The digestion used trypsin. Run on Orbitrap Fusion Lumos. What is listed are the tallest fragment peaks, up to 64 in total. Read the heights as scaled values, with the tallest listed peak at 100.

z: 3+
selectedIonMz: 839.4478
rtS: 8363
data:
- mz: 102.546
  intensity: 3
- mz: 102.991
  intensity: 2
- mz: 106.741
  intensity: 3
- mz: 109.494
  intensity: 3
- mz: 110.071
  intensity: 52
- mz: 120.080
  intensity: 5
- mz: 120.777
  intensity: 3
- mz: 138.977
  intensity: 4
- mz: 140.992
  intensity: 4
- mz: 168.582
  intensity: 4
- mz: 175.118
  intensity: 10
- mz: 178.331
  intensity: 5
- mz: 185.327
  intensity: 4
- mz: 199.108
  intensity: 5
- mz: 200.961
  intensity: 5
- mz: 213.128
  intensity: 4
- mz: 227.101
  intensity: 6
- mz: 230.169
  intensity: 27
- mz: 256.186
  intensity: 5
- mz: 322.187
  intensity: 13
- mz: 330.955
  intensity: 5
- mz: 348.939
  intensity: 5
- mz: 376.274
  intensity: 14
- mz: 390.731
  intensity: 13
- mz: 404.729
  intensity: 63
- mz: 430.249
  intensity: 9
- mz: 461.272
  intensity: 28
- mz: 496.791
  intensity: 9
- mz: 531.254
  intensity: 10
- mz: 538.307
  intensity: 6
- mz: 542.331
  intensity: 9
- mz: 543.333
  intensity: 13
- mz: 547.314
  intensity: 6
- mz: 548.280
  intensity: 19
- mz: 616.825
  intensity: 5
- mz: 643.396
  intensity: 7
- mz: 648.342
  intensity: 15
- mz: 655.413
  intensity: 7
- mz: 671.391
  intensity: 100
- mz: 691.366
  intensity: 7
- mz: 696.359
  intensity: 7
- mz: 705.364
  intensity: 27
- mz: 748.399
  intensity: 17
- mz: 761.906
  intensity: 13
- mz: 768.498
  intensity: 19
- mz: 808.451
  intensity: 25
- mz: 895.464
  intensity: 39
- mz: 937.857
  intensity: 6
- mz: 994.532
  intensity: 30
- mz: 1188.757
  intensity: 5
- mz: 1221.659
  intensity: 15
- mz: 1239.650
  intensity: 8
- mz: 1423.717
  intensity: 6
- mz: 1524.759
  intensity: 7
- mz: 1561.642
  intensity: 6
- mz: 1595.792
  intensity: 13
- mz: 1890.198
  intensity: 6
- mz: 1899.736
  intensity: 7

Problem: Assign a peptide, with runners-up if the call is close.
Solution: [+229.1629]-AELQHIATSDNLVFTVPEFR
Confidence in the match: near certain, 99%

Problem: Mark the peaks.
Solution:
mz,ion
110.071,imm(H)
120.080,imm(F)
175.118,y1
199.108,int. PE-CO
227.101,int. PE
230.169,cleaved tag
322.187,y2
404.729,b5^2
430.249,b2
461.272,b6^2
496.791,b7^2
531.254,y4-NH3
538.307,b8-H2O^2
543.333,b3
547.314,b8^2
548.280,y4
643.396,a4
648.342,b10^2
671.391,b4
696.359,b11-H2O^2
705.364,b11^2
748.399,y6
761.906,b12^2
808.451,b5
895.464,y7
994.532,y8
1221.659,y10
1423.717,y12
1524.759,y13
1595.792,y14